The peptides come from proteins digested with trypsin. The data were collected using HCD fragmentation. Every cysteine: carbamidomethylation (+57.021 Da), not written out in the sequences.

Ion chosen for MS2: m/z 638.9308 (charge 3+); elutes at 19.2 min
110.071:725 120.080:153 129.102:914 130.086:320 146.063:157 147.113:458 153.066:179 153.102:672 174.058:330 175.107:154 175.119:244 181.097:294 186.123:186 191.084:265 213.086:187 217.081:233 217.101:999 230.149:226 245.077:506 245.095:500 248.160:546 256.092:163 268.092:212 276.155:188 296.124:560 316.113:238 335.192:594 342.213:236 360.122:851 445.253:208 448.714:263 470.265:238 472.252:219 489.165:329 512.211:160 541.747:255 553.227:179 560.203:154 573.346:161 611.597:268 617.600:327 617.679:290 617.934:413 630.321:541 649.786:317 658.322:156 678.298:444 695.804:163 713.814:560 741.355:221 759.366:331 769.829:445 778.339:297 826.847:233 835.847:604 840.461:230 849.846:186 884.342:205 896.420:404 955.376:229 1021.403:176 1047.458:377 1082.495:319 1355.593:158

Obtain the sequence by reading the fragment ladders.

Given a precursor m/z of 638.9308 and a charge of 3+, the neutral mass equals 1913.771 Da.

For the y series, read from the C-terminus and start from water plus a proton (19.018):
y1 147.113: +128.095 = K
y2 248.160: +101.047 = T
y3 335.192: +87.032 = S
y4 472.252: +137.060 = H
y6 630.321: +158.069 = possibly A + S, or G + T (order not shown)
y7 759.366: +129.045 = E
y8 896.420: +137.054 = H
y 1082.495: +186.075 = possibly W, or A + D, or E + G (order not shown)
y 1355.593: +273.098 = possibly C(+57.02) + L/I, or S + W (order not shown)
What remains between the final y ion and the whole peptide (MH+)? 559.18 = a stretch of undetermined residues

From the N-terminus, the b series, with one proton (1.007) as its origin:
b1 174.058: +173.051 = M with the terminal +42.01
b2 245.095: +71.037 = A
b3 360.122: +115.027 = D
b4 489.165: +129.043 = E
b5 560.203: +71.038 = A

What the steps support is [Acetyl]-MADEA[gap 273.098][gap 186.075]HE[gap 158.069]HSTK; they leave the rest open.

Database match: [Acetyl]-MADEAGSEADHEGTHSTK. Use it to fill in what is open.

Gap 273.098 -> GSE (273.096)
Gap 186.075 -> AD (186.064)
Gap 158.069 -> GT (158.069)
Its calculated mass is 1913.770 Da, and the precursor gives 1913.771.

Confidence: secure, 99%
Ions assigned: 147.113 y1 | 248.160 y2 | 335.192 y3 | 472.252 y4 | 630.321 y6 | 759.366 y7 | 896.420 y8 | 448.714 y8++ | 1082.495 y10 | 541.747 y10++ | 649.786 y12++ | 1355.593 y13 | 678.298 y13++ | 713.814 y14++ | 778.339 y15++ | 835.847 y16++ | 174.058 b1 | 245.095 b2 | 360.122 b3 | 489.165 b4 | 560.203 b5 | 129.102 y1-H2O | 130.086 y1-NH3 | 230.149 y2-H2O | 741.355 y7-H2O | 769.829 y15-NH3++ | 826.847 y16-H2O++ | 146.063 a1 | 217.101 a2 | 217.081 internal SE | 245.077 internal DE | 316.113 internal ADE | 110.071 H immonium